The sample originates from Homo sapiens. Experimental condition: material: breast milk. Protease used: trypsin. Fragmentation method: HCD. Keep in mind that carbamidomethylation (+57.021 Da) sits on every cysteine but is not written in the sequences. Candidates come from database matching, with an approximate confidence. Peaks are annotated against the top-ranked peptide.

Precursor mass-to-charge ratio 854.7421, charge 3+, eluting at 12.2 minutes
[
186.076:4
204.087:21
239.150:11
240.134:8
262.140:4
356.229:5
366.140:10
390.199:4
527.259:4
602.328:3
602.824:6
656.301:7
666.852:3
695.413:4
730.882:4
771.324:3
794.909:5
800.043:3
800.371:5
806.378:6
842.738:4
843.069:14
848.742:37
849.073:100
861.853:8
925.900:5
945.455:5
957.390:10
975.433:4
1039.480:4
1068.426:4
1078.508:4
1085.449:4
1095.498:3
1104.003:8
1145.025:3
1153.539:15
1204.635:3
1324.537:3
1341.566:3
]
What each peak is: [(849.073, "parent-17^3"), (848.742, "parent-18^3"), (1153.539, "y19^2"), (239.150, "b2-18"), (957.390, "y8"), (1104.003, "y18^2"), (240.134, "b2-17"), (861.853, "y14^2"), (656.301, "y5"), (602.824, "b10-17^2"), (945.455, "b16-17^2"), (925.900, "y15^2"), (794.909, "b13-17^2"), (356.229, "b3"), (1068.426, "y9-17"), (262.140, "y2"), (527.259, "y4"), (730.882, "b12-17^2"), (1085.449, "y9"), (1039.480, "y17^2"), (975.433, "y16^2"), (695.413, "b6-17"), (1078.508, "b18-17^2"), (390.199, "y3"), (602.328, "b10-18^2"), (771.324, "y6"), (1095.498, "y18-17^2"), (1145.025, "y19-17^2"), (1324.537, "y11-17"), (1341.566, "y11"), (666.852, "b11-17^2"), (1204.635, "b10-17")]
Plausible peptides:
* QKVEKVKHEDQQQGEDEHQDK [high, 99%]
Mods: none
Share of listed intensity explained: 82%
Protein match: Beta-casein (CSN2, P05814)
Protein positions: 34-54